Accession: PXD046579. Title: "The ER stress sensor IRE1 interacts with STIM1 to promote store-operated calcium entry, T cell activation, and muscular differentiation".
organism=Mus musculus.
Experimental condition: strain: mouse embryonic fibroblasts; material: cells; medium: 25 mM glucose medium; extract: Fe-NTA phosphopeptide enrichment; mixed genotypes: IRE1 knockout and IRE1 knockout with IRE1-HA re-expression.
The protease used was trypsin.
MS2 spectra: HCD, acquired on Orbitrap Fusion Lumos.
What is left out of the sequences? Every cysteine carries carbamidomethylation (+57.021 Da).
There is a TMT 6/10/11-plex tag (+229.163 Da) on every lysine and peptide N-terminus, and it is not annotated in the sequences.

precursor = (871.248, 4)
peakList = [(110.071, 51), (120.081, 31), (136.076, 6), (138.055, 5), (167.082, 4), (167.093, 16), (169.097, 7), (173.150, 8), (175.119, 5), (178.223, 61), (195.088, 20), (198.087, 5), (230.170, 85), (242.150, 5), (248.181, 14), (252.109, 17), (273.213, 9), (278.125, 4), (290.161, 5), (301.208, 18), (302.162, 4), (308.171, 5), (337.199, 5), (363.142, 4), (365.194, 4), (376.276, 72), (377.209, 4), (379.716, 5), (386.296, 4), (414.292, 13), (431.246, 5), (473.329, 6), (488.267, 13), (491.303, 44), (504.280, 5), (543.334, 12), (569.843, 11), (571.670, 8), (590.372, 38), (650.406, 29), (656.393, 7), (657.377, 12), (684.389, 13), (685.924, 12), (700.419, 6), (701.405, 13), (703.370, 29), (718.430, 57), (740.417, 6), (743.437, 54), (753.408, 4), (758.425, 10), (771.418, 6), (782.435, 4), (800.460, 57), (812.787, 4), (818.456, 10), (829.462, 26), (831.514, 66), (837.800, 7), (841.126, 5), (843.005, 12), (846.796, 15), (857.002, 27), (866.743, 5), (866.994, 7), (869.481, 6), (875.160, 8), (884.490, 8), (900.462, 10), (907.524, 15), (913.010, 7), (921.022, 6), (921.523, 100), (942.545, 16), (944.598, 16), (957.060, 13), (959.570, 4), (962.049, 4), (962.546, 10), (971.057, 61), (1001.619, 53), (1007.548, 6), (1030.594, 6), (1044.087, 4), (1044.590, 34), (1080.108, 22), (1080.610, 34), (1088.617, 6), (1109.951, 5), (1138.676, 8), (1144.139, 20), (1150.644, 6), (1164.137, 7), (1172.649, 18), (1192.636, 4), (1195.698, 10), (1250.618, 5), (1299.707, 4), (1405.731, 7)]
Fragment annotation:
mz,ion
376.276,y1 +K
491.303,y2 +D
590.372,y3 +V
718.430,y4 +Q
831.514,y5 +I
944.598,y6 +I
1001.619,y7 +G
1138.676,y8 +H
569.843,y8²⁺
1195.698,y9 +G
301.208,b1 +A
414.292,b2 +L
543.334,b3 +E
657.377,b4 +N
758.425,b5 +T
829.462,b6 +A
942.545,b7 +I
650.406,b8²⁺ +K
685.924,b9²⁺ +A
743.437,b10²⁺ +D
800.460,b11²⁺ +N
857.002,b12²⁺ +I
921.523,b13²⁺ +E
971.057,b14²⁺ +V
1044.590,b15²⁺ +F
1080.108,b16²⁺ +A
1144.139,b17²⁺ +Q
1172.649,b18²⁺ +G
846.796,b20³⁺ +HG
884.490,b21³⁺ +I
700.419,y4-H2O
701.405,y4-NH3
740.417,b5-H2O
913.010,b13-NH3²⁺
962.049,b14-H2O²⁺
962.546,b14-NH3²⁺
1164.137,b18-NH3²⁺
273.213,a1
386.296,a2
866.743,precursor-H2O⁴⁺
866.994,precursor-NH3⁴⁺
167.093,internal GH-CO
195.088,internal GH
242.150,internal IQ
252.109,internal GHG
308.171,internal HGI
365.194,internal GHGI
110.071,Imm-H
120.081,Imm-F
230.170,tag ion
1080.610,b16²⁺ 13C
Leading candidate: ALENTAIKADNIEVFAQGHGIIQVDK
Confidence: firm, 99%
Mods: only the fixed ones; Calculated monoisotopic mass: 3480.9549 Da; Backbone bonds with an ion: 25 of 25; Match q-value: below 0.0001; Source protein: Tripeptidyl-peptidase 2 (Tpp2, Q64514); Protein's organism: Mus musculus; Precursor neutral mass: 3480.963 Da; Order taken from the database: none